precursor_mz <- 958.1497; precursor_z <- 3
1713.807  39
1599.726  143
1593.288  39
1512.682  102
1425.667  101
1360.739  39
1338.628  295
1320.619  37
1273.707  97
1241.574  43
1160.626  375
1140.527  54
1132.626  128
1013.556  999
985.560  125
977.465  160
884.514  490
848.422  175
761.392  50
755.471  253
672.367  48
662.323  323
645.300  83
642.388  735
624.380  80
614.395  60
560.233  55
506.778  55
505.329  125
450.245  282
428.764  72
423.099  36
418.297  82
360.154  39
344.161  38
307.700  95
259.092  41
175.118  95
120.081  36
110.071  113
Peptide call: [+304.2071]-LSHIEEFISSSPTYESVPDFQR (99%)
Chemical formula: C123[13C]7H195N29[15N]2O42
Mass error: +0.7 ppm
Protein: AMP deaminase 1 (Ampd1, Q3V1D3)
Species: Mus musculus
Precursor neutral mass: 2871.427 Da
Fragment matches:
- b6, 1013.556
- b3, 642.388
- b5, 884.514
- b7, 1160.626
- y5, 662.323
- y11, 1338.628
- y3, 450.245
- b4, 755.471
- y7, 848.422
- y8, 977.465
- y14, 1599.726
- a7, 1132.626
- a6, 985.560
- b2, 505.329
- immonium H, 110.071
- y13, 1512.682
- y12, 1425.667
- b8, 1273.707
- y1, 175.118
- y5-NH3, 645.300
- b1, 418.297
- b3-H2O, 624.380
- a3, 614.395
- y9, 1140.527
- y6, 761.392
- y10, 1241.574
- EE internal, 259.092
- PDF internal, 360.154
- b9, 1360.739
- y11-H2O, 1320.619
- immonium F, 120.081

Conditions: Taxonomy: Mus musculus. Recorded for this sample: strain: C57BL/6J; genotype: wild type; mixed in run: ages 6, 15, 24 and 30 months. The sample was digested using trypsin. MS instrument: Orbitrap Fusion Lumos.